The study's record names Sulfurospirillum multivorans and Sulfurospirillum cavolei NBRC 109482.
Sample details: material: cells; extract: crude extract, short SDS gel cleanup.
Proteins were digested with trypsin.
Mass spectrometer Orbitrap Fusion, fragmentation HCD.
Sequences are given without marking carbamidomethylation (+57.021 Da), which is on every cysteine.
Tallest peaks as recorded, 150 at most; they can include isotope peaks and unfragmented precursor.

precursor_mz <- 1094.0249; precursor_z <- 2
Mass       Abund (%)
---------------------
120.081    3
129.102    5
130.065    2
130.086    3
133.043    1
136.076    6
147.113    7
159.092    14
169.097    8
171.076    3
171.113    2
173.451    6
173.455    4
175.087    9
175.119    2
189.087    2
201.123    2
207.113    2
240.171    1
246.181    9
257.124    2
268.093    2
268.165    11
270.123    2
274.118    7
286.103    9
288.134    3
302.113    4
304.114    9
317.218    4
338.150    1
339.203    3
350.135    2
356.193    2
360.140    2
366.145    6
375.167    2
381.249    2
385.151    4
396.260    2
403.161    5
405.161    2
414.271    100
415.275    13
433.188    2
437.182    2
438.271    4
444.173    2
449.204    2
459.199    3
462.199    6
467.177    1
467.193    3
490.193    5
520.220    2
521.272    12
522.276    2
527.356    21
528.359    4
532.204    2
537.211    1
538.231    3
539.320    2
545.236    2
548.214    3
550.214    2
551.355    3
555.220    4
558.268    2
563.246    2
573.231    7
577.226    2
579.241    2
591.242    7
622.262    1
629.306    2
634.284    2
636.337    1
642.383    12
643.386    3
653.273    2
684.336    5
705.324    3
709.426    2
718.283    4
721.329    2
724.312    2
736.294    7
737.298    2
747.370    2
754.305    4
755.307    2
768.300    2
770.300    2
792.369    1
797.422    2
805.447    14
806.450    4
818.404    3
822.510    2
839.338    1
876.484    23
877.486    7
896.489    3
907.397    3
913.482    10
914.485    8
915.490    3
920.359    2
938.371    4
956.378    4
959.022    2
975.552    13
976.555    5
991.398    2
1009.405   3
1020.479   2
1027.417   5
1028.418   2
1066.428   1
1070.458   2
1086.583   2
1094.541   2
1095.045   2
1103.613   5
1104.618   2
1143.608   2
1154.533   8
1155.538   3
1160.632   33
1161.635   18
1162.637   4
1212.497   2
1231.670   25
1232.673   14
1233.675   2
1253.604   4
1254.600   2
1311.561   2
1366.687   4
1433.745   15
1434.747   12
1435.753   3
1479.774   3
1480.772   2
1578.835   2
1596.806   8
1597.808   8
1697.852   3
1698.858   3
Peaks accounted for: 129.102 (y1-H2O), 130.086 (y1-NH3), 136.076 (imm Y), 147.113 (y1), 159.092 (imm W), 169.097 (int. PA), 171.076 (b2-H2O), 171.113 (int. VA), 189.087 (b2), 246.181 (y2), 257.124 (int. AGQ), 268.165 (int. PAV), 270.123 (int. WT-H2O), 274.118 (int. W[+15.9949]A), 286.103 (b3-H2O), 288.134 (int. WT), 302.113 (int. DW), 304.114 (b3), 317.218 (y3), 338.150 (int. YW[+15.9949]-CO), 350.135 (int. AYD), 356.193 (int. AGQV), 366.145 (int. YW[+15.9949]), 381.249 (int. IPAV), 385.151 (int. TDW-H2O), 396.260 (y4-H2O), 403.161 (int. TDW), 414.271 (y4), 415.275 (y4 iso1), 437.182 (int. YW[+15.9949]A), 449.204 (int. VAYD), 459.199 (int. W[+15.9949]AGQ), 462.199 (a4), 467.193 (int. TYW[+15.9949]), 490.193 (b4), 527.356 (y5), 528.359 (y5 iso1), 538.231 (int. TYW[+15.9949]A), 563.246 (a5), 573.231 (b5-H2O), 591.242 (b5), 642.383 (y6), 643.386 (y6 iso1), 653.273 (int. WTYW[+15.9949]), 736.294 (b6-H2O), 737.298 (b6-H2O iso1), 754.305 (b6), 755.307 (b6 iso1), 805.447 (y7), 806.450 (y7 iso1), 876.484 (y8), 877.486 (y8 iso1), 938.371 (b7-H2O), 956.378 (b7), 975.552 (y9), 976.555 (y9 iso1), 1009.405 (b8-H2O), 1027.417 (b8), 1028.418 (b8 iso1), 1066.428 (b9-H2O), 1086.583 (y10-NH3), 1103.613 (y10), 1104.618 (y10 iso1), 1143.608 (y11-NH3), 1160.632 (y11), 1161.635 (y11 iso1), 1162.637 (y11 iso2), 1212.497 (b10), 1231.670 (y12), 1232.673 (y12 iso1), 1233.675 (y12 iso2), 1311.561 (b11), 1433.745 (y13), 1434.747 (y13 iso1), 1435.753 (y13 iso2), 1596.806 (y14), 1597.808 (y14 iso1), 1697.852 (y15), 1698.858 (y15 iso1)
Best candidate: STDWTYW[+15.9949]AGQVAYDIPAVK (confidence 0.90)
Modified residues: oxidation on W7
Formula: C102H143N23O31
Theoretical neutral mass: 2186.0320 Da
Mass error: +1.5 ppm
Intensity explained: 75%
Backbone bonds with an ion: 17 of 18
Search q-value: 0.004
Protein match: Outer membrane porin (SMUL_0627, A0AA86ALN7)
Protein positions: 390-408
Species: Sulfurospirillum multivorans